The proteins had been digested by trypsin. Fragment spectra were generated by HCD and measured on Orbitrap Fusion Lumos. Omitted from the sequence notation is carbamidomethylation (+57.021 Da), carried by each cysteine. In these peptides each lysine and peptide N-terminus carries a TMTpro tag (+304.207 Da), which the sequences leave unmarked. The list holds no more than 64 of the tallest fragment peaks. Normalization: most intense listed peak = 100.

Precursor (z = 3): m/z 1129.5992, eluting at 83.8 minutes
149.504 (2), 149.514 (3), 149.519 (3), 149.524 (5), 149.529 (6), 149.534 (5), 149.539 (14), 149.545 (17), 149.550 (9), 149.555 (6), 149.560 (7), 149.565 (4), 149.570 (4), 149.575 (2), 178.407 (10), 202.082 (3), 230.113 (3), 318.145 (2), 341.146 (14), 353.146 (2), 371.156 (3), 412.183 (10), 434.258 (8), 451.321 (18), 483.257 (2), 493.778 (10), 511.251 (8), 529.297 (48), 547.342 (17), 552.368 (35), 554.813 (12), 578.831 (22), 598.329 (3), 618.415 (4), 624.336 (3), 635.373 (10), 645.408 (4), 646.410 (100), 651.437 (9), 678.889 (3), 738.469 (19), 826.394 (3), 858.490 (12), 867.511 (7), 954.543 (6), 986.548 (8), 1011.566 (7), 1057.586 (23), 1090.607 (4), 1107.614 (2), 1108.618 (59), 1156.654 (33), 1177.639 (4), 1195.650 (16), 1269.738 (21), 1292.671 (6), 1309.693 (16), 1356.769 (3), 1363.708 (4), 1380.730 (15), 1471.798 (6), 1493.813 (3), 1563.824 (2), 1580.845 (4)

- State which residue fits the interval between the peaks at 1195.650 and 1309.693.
  Difference 114.043, in line with asparagine (N) (residue mass 114.043).

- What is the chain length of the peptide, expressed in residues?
  Peptide length = 27 residues.

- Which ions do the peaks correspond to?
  {"646.410": "b3", "1108.618": "y8", "552.368": "y2", "1156.654": "b8", "1057.586": "b7", "1269.738": "b9", "738.469": "y4", "451.321": "y1", "547.342": "b2", "1309.693": "y10", "1195.650": "y9", "1380.730": "y11", "341.146": "int(PDQ)", "554.813": "y8++", "858.490": "b5", "412.183": "int(PDQA)", "651.437": "y3", "434.258": "b1", "986.548": "b6", "511.251": "int(PDQAV)", "1011.566": "y7", "867.511": "y5", "954.543": "y6", "1292.671": "y10-NH3", "1471.798": "b11", "1363.708": "y11-NH3", "618.415": "a3", "1580.845": "y13", "1177.639": "y9-H2O", "1090.607": "y8-H2O", "371.156": "int(PGSE)", "624.336": "int(PDQAVI)", "1493.813": "y12", "202.082": "int(NS)", "1356.769": "b10", "598.329": "y9++", "1563.824": "y13-NH3"}

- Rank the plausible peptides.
    ELVPDQAVISDSTFSLANSPGSESVTK (99%)

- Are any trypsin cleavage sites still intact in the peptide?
  Missed cleavages: none.